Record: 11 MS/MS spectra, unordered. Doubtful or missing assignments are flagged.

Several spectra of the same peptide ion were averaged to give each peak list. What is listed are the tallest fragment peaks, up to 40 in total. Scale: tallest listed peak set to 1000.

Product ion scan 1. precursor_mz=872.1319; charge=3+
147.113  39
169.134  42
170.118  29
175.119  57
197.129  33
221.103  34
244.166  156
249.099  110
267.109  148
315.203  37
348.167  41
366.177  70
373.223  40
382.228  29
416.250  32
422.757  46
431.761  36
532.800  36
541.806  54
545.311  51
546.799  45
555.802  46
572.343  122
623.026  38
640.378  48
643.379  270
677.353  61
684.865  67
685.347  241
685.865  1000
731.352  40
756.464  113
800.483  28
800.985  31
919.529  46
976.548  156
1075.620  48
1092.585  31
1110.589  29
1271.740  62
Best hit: AAEFIRHEM[+15.9949]NKPVVGYIAGVTAPK (probable, 90%)
Peak annotations: [(147.113, "y1"), (244.166, "y2"), (315.203, "y3"), (416.250, "y4"), (572.343, "y6"), (643.379, "y7"), (756.464, "y8"), (919.529, "y9"), (976.548, "y10"), (1075.620, "y11"), (1271.740, "y13")]

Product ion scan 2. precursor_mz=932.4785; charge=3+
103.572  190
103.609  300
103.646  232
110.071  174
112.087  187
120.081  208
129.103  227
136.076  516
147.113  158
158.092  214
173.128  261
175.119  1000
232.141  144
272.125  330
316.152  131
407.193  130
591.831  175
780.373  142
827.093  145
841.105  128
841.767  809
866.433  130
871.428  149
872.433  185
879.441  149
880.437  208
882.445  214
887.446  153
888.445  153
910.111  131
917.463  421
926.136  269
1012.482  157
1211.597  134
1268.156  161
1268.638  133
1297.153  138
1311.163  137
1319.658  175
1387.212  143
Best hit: VGDY[+44.9851]TVAIGNPFGLGETVTSGIVSALGR (possible, 60%)
Peak annotations: [(175.119, "y1"), (232.141, "y2"), (880.437, "y26+++"), (272.125, "b3"), (158.092, "y1-NH3"), (872.433, "y18-NH3++"), (1311.163, "y26-H2O++"), (129.103, "a2"), (112.087, "R-NH3 immonium"), (120.081, "F immonium"), (136.076, "Y immonium")]

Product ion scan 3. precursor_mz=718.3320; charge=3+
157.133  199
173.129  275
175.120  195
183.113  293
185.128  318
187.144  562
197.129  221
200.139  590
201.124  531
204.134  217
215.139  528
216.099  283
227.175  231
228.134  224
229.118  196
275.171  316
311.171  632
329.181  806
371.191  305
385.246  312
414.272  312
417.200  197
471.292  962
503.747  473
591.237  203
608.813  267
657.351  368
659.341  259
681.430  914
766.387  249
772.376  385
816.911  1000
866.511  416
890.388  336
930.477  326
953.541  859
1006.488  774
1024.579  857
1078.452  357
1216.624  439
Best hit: VTEGENGKFIGMGEIDDEGR (probable, 90%)
Peak annotations: [(175.120, "y1"), (591.237, "y5"), (890.388, "y8"), (1078.452, "y10"), (201.124, "b2"), (183.113, "b2-H2O"), (173.129, "a2")]

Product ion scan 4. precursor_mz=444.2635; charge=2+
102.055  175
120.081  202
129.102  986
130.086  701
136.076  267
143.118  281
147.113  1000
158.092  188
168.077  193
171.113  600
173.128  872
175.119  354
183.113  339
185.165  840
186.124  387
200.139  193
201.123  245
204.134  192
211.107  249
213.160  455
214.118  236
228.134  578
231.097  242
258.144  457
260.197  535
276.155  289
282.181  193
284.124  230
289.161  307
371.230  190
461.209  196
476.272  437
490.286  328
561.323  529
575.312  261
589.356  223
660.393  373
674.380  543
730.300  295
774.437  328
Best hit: INVATELK (probable, 90%)
Peak annotations: [(147.113, "y1"), (260.197, "y2"), (490.286, "y4"), (561.323, "y5"), (660.393, "y6"), (774.437, "y7"), (228.134, "b2"), (129.102, "y1-H2O"), (130.086, "y1-NH3"), (371.230, "y3-H2O"), (211.107, "b2-NH3"), (200.139, "a2"), (102.055, "E immonium")]

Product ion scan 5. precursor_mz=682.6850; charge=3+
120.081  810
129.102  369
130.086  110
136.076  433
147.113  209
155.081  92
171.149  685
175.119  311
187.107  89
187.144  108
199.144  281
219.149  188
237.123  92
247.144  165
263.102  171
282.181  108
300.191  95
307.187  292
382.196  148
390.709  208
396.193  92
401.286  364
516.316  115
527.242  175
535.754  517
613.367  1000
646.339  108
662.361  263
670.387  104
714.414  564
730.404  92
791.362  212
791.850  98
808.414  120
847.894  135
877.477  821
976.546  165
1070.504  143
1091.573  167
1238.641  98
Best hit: KT[+43.0058]HNQGVFDVYTPDILR (confident, 99%)
Peak annotations: [(175.119, "y1"), (401.286, "y3"), (516.316, "y4"), (613.367, "y5"), (307.187, "y5++"), (714.414, "y6"), (877.477, "y7"), (976.546, "y8"), (1091.573, "y9"), (1238.641, "y10"), (1070.504, "b9"), (535.754, "b9++"), (396.193, "b7-NH3++"), (527.242, "b9-NH3++"), (219.149, "internal VF-CO"), (247.144, "internal VF"), (263.102, "internal FD"), (120.081, "F immonium"), (136.076, "Y immonium")]

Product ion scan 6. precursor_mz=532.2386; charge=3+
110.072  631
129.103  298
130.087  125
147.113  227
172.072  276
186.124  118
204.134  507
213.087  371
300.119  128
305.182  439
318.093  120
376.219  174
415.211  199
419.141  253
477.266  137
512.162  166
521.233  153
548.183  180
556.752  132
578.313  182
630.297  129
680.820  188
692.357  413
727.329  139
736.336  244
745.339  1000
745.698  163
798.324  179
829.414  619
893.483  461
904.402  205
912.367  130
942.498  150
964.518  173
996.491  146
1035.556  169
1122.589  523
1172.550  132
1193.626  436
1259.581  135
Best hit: M[+15.9949]STSDDIHNTTATGK (confident, 99%)
Peak annotations: [(147.113, "y1"), (204.134, "y2"), (305.182, "y3"), (376.219, "y4"), (477.266, "y5"), (578.313, "y6"), (692.357, "y7"), (829.414, "y8"), (415.211, "y8++"), (942.498, "y9"), (1172.550, "y11"), (1259.581, "y12"), (630.297, "y12++"), (680.820, "y13++"), (129.103, "y1-H2O"), (130.087, "y1-NH3"), (186.124, "y2-H2O"), (318.093, "internal SDD"), (419.141, "internal TSDD"), (110.072, "H immonium")]

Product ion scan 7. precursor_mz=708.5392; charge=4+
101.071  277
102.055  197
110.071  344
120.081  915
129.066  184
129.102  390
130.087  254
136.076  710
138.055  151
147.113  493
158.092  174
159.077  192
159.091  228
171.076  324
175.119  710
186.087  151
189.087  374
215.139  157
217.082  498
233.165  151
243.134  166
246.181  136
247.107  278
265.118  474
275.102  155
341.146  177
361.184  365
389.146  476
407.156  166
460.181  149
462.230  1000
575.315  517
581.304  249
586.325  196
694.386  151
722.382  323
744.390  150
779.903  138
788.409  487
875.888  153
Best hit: TDADAAD[+79.9663]LITSDC[+57.0215]DPHDSEFITGER (probable, 90%)
Peak annotations: [(175.119, "y1"), (361.184, "y3"), (462.230, "y4"), (575.315, "y5"), (722.382, "y6"), (217.082, "b2"), (158.092, "y1-NH3"), (189.087, "a2"), (159.077, "internal TG"), (215.139, "internal IT"), (102.055, "E immonium"), (110.071, "H immonium"), (120.081, "F immonium")]

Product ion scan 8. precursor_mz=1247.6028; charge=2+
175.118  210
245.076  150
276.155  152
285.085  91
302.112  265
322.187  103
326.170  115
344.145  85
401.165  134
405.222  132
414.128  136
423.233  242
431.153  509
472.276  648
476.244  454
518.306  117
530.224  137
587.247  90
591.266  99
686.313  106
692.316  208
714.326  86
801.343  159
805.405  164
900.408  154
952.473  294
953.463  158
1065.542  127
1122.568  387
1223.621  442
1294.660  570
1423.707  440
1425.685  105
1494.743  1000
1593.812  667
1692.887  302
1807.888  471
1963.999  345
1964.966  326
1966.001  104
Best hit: WDEVGVDVVAEATGLF[+0.9840]LTDETAR (confident, 99%)
Peak annotations: [(175.118, "y1"), (476.244, "y4"), (591.266, "y5"), (692.316, "y6"), (805.405, "y7"), (953.463, "y8"), (1964.966, "y19"), (302.112, "b2"), (431.153, "b3"), (530.224, "b4"), (587.247, "b5"), (686.313, "b6"), (801.343, "b7"), (900.408, "b8"), (344.145, "internal DEV"), (401.165, "internal DEVG"), (1966.001, "y19 isotope")]

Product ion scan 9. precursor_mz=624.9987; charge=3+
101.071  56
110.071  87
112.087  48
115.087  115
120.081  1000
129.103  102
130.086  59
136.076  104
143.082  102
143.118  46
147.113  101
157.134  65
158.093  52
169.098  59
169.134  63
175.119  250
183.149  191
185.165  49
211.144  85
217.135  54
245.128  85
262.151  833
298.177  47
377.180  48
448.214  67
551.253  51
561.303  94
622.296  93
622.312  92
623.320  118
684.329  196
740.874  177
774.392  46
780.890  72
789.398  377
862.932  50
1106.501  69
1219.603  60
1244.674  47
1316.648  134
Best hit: VAFPLSLQQEAQIADSR (probable, 90%)
Peak annotations: [(175.119, "y1"), (262.151, "y2"), (377.180, "y3"), (448.214, "y4"), (561.303, "y5"), (158.093, "y1-NH3"), (245.128, "y2-NH3"), (143.118, "a2"), (183.149, "internal PL-CO"), (211.144, "internal PL"), (298.177, "internal PLS"), (101.071, "Q immonium"), (112.087, "R-NH3 immonium"), (120.081, "F immonium")]

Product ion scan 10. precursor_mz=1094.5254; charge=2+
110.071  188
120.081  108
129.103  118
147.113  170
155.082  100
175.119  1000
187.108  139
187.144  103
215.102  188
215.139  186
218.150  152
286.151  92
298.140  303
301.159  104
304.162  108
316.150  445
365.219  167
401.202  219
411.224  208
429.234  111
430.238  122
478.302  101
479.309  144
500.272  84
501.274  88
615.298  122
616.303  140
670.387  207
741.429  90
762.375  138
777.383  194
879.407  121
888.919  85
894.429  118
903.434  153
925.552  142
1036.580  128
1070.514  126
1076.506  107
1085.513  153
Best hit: GPLDHDGFSAVEAIAPGVIER with a potassium ion in place of a proton (+37.956 Da) (unlocalised) (probable, 90%)
Peak annotations: [(175.119, "y1"), (304.162, "y2"), (670.387, "y6"), (741.429, "y7"), (925.552, "y9"), (903.434, "y17++"), (155.082, "b2"), (286.151, "y2-H2O"), (1036.580, "y10-H2O"), (894.429, "y17-H2O++"), (1085.513, "prec-H2O++"), (110.071, "H immonium"), (120.081, "F immonium")]

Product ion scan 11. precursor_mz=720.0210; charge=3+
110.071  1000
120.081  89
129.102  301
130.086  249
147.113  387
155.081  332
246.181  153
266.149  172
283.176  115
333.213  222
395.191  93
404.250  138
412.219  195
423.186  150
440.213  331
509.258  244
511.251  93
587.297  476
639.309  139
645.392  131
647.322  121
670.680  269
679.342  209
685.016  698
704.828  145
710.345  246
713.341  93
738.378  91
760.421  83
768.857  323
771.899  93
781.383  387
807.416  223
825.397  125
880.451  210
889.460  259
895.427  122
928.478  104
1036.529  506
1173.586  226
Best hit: [+100.0160]-AMIEAGAAAVHFEDQLASVK (confident, 99%)
Peak annotations: [(147.113, "y1"), (246.181, "y2"), (333.213, "y3"), (404.250, "y4"), (645.392, "y6"), (760.421, "y7"), (889.460, "y8"), (1036.529, "y9"), (1173.586, "y10"), (587.297, "y10++"), (771.899, "y15++"), (807.416, "y16++"), (928.478, "y18++"), (129.102, "y1-H2O"), (130.086, "y1-NH3"), (110.071, "H immonium"), (120.081, "F immonium")]

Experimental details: Sample species: Escherichia coli. Ion dissociation was performed by HCD.